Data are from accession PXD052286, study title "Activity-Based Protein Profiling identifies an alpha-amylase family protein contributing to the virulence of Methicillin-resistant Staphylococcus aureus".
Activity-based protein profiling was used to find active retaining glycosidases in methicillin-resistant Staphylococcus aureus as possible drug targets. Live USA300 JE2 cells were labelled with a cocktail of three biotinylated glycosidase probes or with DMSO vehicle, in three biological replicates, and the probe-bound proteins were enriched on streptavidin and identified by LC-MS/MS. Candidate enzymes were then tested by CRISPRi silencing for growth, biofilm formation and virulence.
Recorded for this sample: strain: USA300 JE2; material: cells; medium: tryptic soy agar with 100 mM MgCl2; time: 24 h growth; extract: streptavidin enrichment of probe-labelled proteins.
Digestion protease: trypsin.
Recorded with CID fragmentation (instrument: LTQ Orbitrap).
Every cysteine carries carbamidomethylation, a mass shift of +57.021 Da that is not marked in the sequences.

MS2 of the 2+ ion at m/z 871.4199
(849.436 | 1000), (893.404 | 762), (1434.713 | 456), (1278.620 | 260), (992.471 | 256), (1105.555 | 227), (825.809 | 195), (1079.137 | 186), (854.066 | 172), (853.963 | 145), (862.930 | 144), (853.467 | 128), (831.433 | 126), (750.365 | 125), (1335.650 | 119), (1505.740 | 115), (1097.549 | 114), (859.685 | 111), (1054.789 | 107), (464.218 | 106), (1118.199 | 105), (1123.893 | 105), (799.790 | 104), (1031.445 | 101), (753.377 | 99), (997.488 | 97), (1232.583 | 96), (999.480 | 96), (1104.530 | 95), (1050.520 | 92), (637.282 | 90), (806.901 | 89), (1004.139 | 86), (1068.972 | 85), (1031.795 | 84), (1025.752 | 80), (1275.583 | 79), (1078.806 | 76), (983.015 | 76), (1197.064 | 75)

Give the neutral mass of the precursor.
Neutral mass = 2 × (m/z − 1.00728) = 1740.825 Da.

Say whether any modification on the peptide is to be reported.
None.

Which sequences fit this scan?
{"SGYVTELVSNDIGVASM": 0.99}

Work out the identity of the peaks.
464.218 is y5; 637.282 is b6; 750.365 is b7; 831.433 is b8-H2O; 849.436 is b8; 893.404 is y9; 992.471 is y10; 1050.520 is b10; 1105.555 is y11; 1278.620 is b12; 1335.650 is b13; 1434.713 is b14; 1505.740 is b15

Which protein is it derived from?
Pyrimidine-nucleoside phosphorylase (pdp, Q99SC3), residues 343 to 359.